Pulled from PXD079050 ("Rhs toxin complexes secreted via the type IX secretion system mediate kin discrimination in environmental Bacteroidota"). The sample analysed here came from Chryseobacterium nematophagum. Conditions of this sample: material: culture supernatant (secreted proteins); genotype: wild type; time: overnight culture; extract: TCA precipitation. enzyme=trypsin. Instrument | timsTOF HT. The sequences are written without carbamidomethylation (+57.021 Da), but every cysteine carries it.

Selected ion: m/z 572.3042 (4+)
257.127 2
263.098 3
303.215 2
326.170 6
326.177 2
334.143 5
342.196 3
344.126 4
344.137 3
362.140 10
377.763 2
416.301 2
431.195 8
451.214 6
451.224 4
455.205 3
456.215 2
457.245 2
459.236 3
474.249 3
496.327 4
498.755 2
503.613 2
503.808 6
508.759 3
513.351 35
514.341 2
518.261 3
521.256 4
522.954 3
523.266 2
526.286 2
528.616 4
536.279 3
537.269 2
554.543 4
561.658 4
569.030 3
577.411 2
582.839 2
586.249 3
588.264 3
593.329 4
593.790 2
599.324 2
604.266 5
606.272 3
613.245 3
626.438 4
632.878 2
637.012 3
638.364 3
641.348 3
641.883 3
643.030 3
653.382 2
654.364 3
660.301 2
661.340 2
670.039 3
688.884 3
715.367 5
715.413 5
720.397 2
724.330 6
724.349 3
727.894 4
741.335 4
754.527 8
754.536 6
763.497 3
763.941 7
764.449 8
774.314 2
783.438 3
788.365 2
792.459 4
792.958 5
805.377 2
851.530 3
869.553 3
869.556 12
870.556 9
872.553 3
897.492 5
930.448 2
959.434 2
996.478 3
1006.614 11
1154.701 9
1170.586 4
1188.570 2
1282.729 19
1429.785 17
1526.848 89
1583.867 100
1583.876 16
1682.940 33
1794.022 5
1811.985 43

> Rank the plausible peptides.
METIEVGPFEFHDKIPLKR
Match probability: 0.99
Could also be: n/a

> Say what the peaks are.
  303.215 y2
  334.143 a3
  344.126 b3-18
  362.140 b3
  377.763 y6(2+)
  416.301 y3
  431.195 int. GPFE
  496.327 y4-17
  503.808 y8(2+)
  513.351 y4
  561.658 y14(3+)
  586.249 b5-18
  604.266 b5
  626.438 y5
  715.413 y11(2+)
  754.527 y6
  763.941 y12(2+)
  764.449 y12(2+) iso1
  783.438 y13-18(2+)
  869.556 y7
  870.556 y7 iso1
  897.492 y15-18(2+)
  1006.614 y8
  1282.729 y10
  1429.785 y11
  1526.848 y12
  1583.867 y13
  1682.940 y14
  1811.985 y15

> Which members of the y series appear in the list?
y2, y3, y4, y5, y6, y7, y8, y10, y11, y12, y13, y14 and y15.